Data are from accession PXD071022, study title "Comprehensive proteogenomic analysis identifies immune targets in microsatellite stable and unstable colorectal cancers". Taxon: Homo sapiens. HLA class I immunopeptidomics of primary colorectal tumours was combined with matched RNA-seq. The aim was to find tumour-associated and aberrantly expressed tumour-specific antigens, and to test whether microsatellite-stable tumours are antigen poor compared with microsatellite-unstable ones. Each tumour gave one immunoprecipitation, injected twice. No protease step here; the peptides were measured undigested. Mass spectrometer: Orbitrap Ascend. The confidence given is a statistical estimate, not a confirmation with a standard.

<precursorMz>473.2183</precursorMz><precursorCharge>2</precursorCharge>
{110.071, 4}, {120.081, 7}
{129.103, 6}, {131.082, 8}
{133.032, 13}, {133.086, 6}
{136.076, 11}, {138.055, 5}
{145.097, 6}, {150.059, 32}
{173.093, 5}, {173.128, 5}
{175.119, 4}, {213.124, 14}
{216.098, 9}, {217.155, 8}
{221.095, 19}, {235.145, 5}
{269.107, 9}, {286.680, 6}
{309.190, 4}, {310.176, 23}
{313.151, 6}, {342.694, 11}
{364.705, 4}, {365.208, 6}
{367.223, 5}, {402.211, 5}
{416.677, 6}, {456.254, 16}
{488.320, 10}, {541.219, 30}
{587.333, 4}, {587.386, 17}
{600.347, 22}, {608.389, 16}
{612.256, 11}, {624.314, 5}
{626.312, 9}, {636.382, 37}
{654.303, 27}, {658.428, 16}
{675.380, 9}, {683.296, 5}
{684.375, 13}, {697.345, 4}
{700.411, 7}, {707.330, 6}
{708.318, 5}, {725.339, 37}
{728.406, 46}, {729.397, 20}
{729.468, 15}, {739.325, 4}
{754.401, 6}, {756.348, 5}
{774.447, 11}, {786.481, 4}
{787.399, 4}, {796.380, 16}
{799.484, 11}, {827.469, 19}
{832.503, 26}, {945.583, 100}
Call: MHSNAIAAM - firm
Mods: none; Chemical formula: C38H64N12O12S2; Calculated mass: 944.4208 Da; Mass error: +1.3 ppm; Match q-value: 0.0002; From protein: Zinc finger and BTB domain-containing protein 38 (ZBTB38, Q8NAP3); Position in protein: 728-736; Organism: Homo sapiens; Neutral mass: 944.422 Da
Fragment ions: 725.339 [b7], 150.059 [y1], 541.219 [b5], 654.303 [b6], 221.095 [y2], 796.380 [b8], 626.312 [a6], 269.107 [b2], 707.330 [b7-H2O], 708.318 [b7-NH3], 697.345 [a7], 110.071 [immonium H]